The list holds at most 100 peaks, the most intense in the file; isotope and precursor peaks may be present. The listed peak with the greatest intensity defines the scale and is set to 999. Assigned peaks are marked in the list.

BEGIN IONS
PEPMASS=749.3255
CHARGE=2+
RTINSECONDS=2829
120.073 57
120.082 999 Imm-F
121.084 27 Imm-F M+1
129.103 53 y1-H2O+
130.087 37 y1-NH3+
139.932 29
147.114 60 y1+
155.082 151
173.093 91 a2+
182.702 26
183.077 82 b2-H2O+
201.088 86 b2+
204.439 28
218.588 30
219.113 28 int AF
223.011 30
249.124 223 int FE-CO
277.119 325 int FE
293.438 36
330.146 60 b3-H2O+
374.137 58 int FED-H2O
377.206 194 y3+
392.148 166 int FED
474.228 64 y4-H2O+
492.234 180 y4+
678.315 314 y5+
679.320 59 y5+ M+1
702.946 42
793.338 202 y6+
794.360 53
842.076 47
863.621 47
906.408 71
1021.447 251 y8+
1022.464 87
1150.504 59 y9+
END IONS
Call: EAFEDLDWDTEK
ID confidence: 99%
Other candidates: none close
Modified residues: none
Elemental formula: C66H92N14O26
Precursor error: +3.8 ppm
Backbone bonds with an ion: 8 of 11
Protein match: NMDA receptor synaptonuclear signaling and neuronal migration factor (NSMF, Q6X4W1)
Protein's organism: Homo sapiens

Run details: Species: Homo sapiens. Fragmentation by HCD.